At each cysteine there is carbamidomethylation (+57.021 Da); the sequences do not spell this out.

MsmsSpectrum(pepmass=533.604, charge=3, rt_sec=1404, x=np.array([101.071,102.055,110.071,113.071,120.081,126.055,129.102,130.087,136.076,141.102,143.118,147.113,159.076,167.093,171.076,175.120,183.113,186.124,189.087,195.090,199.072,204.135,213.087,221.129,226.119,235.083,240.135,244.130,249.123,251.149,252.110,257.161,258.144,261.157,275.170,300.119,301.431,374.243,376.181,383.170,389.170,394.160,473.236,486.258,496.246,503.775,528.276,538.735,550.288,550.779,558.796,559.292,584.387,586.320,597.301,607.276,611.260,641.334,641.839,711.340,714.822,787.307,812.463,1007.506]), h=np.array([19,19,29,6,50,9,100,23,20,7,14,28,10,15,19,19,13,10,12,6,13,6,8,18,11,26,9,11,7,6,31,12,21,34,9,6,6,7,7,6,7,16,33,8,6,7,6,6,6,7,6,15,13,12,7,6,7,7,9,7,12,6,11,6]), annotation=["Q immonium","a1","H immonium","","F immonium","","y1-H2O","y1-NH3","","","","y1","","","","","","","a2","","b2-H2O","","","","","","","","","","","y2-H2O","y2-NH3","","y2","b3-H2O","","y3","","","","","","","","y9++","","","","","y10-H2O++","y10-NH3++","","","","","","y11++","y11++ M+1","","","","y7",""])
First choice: ESTFQGHHTSIVQK (confidence 90%)
Modified residues: none; Theoretical neutral mass: 1597.7849 Da; Backbone bonds with an ion: 6 of 13; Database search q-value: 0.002

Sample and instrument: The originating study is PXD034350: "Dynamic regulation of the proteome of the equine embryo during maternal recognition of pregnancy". In terms of species, the sample is from Equus caballus. Sample details: material: embryo (conceptus). Cleaved with trypsin. Which instrument and fragmentation? Q Exactive HF and HCD.